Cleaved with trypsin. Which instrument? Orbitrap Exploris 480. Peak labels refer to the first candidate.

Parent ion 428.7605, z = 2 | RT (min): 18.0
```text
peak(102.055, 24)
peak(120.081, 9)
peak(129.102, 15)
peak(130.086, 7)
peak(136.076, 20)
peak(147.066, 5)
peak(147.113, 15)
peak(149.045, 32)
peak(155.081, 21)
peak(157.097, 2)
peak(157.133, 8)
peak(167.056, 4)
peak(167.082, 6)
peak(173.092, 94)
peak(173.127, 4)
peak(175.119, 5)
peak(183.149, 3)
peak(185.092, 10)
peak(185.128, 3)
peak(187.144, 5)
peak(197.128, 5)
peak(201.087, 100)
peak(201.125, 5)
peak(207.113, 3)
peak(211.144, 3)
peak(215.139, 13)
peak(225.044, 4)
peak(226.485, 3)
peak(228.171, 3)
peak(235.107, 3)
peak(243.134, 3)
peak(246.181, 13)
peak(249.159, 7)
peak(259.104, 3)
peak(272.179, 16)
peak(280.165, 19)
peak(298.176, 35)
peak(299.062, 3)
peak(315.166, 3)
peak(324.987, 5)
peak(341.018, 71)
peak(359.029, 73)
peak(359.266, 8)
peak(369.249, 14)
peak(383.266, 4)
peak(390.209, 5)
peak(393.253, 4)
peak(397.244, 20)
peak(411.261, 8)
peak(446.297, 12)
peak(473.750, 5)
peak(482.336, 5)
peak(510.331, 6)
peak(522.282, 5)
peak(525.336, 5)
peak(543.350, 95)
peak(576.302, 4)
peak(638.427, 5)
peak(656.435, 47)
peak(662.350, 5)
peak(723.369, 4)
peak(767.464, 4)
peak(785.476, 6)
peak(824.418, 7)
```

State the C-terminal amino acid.
Lysine, i.e. K.

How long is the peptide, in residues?
8 amino acid residues.

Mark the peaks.
147.113 (y1 +K); 246.181 (y2 +V); 359.266 (y3 +L); 446.297 (y4 +S); 543.350 (y5 +P); 272.179 (y5(2+)); 656.435 (y6 +L); 785.476 (y7 +E); 201.087 (b2 +AE); 129.102 (y1-H2O); 130.086 (y1-NH3); 228.171 (y2-H2O); 215.139 (y4-NH3(2+)); 525.336 (y5-H2O); 638.427 (y6-H2O); 767.464 (y7-H2O); 173.092 (a2); 157.097 (internal PS-CO); 167.082 (internal PS-H2O); 173.127 (internal SL-CO); 183.149 (internal LP-CO); 185.092 (internal PS); 201.125 (internal SL); 211.144 (internal LP); 243.134 (internal EL); 280.165 (internal LPS-H2O); 298.176 (internal LPS); 397.244 (internal PSLV); 411.261 (internal LPSL); 102.055 (immonium E)

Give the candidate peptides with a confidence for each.
1. AELPSLVK (99%)

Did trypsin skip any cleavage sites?
Count: 0.

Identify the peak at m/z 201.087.
The peak at m/z 201.087 belongs to b2, i.e. the first 2 residues (AE), charge 1+.

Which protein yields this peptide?
DNA polymerase alpha-binding protein (CTF4, Q01454), residues 905 to 912.